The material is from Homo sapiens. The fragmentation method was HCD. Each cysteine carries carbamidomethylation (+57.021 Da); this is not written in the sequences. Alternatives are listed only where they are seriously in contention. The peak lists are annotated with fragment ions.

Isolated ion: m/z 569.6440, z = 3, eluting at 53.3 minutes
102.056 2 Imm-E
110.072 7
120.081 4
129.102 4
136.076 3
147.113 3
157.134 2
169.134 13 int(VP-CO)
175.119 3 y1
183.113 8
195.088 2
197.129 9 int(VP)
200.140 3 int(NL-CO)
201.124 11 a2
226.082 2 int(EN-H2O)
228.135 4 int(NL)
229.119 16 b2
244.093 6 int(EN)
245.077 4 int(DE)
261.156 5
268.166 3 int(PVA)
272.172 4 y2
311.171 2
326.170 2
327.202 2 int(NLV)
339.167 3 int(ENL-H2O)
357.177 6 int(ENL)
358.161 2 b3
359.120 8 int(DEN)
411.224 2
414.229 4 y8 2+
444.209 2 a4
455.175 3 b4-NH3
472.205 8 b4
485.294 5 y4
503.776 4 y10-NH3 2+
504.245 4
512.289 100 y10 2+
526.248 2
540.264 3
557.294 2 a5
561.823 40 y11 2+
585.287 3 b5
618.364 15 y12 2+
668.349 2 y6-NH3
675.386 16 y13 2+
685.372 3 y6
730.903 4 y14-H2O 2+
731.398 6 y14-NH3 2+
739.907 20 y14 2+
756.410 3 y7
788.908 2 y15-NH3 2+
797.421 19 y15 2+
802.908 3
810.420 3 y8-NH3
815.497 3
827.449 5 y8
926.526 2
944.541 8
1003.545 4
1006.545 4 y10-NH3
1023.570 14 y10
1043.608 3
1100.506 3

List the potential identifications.
- LDENLVPVAAAEGRPR, probability 99%

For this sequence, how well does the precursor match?
The deviation from the calculated m/z of 569.6443 is -0.6 ppm.

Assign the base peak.
m/z 512.289 is due to y10 2+, that is, the last 10 residues (PVAAAEGRPR), charge 2+.

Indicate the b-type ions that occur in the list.
b2, b3, b4 and b5.